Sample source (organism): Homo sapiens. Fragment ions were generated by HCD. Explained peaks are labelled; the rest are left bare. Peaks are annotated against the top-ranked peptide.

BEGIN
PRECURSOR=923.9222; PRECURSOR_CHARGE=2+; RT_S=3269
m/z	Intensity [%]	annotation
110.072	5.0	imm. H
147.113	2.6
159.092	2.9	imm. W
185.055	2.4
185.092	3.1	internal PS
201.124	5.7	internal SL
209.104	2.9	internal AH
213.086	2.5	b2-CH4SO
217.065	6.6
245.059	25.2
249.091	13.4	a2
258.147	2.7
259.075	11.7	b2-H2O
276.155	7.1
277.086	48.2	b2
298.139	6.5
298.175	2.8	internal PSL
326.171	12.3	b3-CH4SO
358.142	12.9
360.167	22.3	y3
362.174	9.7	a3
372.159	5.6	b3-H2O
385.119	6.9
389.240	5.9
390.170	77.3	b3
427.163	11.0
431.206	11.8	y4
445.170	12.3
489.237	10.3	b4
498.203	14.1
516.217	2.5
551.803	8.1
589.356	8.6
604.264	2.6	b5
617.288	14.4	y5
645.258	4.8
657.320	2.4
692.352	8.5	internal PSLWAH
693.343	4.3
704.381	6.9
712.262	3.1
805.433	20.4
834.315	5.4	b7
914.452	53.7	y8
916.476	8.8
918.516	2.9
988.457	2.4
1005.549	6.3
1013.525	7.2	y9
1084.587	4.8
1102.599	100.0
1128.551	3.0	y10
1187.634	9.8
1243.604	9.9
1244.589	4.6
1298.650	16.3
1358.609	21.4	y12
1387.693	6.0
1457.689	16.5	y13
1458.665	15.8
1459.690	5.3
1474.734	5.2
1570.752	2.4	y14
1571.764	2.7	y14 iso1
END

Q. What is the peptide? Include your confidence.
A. M(ox)EIVDDDVPSLWAHGF
Confidence: near certain

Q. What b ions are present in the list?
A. b2, b3, b4, b5 and b7.

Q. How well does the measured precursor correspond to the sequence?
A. The error is +3.0 ppm relative to the theoretical m/z of 923.9195.

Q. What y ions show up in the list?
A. y3, y4, y5, y8, y9, y10, y12, y13 and y14.